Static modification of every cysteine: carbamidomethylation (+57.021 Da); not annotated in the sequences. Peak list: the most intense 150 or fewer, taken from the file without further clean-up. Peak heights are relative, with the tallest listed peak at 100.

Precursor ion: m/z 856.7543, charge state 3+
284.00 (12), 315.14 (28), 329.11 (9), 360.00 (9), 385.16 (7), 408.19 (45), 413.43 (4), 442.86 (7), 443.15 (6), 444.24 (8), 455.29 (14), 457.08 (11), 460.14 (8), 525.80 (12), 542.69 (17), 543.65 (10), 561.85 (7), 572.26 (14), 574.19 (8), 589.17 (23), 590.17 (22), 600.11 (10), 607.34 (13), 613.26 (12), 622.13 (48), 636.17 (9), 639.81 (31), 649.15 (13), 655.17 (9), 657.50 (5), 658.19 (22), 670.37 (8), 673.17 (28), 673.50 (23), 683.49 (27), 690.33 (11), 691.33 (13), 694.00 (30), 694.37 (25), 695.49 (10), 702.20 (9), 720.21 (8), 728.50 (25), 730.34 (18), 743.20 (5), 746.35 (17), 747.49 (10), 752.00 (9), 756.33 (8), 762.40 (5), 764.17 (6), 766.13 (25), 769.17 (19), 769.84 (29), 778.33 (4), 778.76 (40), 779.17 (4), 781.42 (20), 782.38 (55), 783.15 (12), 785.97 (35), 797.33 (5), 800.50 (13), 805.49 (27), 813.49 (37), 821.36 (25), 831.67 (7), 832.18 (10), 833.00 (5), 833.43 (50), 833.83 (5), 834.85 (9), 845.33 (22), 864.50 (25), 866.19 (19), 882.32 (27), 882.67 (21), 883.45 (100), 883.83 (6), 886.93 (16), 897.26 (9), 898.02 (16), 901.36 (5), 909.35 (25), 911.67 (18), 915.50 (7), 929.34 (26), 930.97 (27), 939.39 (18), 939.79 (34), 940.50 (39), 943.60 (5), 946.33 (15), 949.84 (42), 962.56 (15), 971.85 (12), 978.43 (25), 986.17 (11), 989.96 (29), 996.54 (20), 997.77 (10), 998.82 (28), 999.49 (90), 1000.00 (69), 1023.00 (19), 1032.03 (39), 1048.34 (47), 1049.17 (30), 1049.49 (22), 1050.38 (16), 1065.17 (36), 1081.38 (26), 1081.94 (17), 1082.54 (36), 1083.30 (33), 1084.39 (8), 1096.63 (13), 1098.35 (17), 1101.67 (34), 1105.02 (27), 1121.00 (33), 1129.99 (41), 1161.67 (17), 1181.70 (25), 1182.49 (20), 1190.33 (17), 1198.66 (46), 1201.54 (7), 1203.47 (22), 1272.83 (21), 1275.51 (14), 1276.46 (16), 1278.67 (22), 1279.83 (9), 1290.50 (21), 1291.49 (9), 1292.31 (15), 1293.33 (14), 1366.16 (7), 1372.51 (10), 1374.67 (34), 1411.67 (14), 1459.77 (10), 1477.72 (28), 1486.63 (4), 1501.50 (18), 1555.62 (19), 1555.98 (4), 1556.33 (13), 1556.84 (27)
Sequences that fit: {"MEVLVTGTEDNTPVSITSSQANFK": 0.99}
Modifications: none | Precursor mass error: -0.6 ppm | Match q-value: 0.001
Annotated peaks: 408.19 is y3, 607.34 is y5, 694.37 is y6, 781.42 is y7, 882.32 is y8, 1082.54 is y10, 1181.70 is y11, 1278.67 is y12, 639.81 is y12^2, 690.33 is y13^2, 1048.34 is y20^2, 1105.02 is y21^2, 360.00 is b3, 572.26 is b5, 730.34 is b7, 1290.50 is b12, 1486.63 is b14, 813.49 is b8-H2O, 778.33 is b15-H2O^2, 695.49 is y6 M+1, 1279.83 is y12 M+1, 1291.49 is b12 M+1

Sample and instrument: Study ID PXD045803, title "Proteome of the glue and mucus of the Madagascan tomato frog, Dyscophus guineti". The sample comes from Dyscophus guineti. The study asks which proteins give the defensive skin glue of the tomato frog Dyscophus guineti its adhesive properties. Glue (dorsal skin adhesive secretion) and mucus (limb skin secretion) from three adult frogs were compared by label-free shotgun proteomics, searched against a dorsal skin transcriptome. Sample conditions: time: adult. The proteins were cleaved with trypsin. Analysis was carried out on Q Exactive. The fragment scans are low resolution (about ±0.5 m/z).